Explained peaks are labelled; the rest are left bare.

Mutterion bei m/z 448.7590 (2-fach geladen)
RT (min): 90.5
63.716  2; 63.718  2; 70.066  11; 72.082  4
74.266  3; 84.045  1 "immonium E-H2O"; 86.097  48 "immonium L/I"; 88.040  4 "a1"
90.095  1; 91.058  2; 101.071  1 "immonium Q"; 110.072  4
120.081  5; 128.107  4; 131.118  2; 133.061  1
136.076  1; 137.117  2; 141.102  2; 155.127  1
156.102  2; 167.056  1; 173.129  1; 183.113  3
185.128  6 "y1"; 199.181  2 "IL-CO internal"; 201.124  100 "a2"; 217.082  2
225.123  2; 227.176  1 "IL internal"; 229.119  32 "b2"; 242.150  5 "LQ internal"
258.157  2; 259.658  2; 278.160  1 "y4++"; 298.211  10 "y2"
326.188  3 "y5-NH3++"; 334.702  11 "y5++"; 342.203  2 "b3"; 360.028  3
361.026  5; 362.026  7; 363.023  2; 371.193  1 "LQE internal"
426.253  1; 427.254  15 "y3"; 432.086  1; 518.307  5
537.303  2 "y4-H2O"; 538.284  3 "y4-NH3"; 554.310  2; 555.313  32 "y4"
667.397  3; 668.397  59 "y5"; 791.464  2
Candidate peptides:
  DILQELR[Label:13C(6)15N(4)] (confidence 98%)
Mods: a heavy SILAC label on R7
Theoretical neutral mass: 895.5003 Da
Precursor error: +3.6 ppm
Backbone bonds with an ion: 5 of 6
Protein match: Hyrax (hyx, Q9VHI1)
Protein positions: 398-404
Species: Drosophila melanogaster
Stretches of unproven order: D1-I2

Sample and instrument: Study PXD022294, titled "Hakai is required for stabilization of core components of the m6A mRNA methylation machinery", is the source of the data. Organism(s): Drosophila melanogaster. Conditions of this sample: strain: S2R+; material: cells; silac mix: Hakai knockdown (heavy) vs lacZ control knockdown (light), forward. Proteins were subjected to digestion with trypsin. The peptide ions were fragmented by HCD; the mass spectrometer was Q Exactive Plus.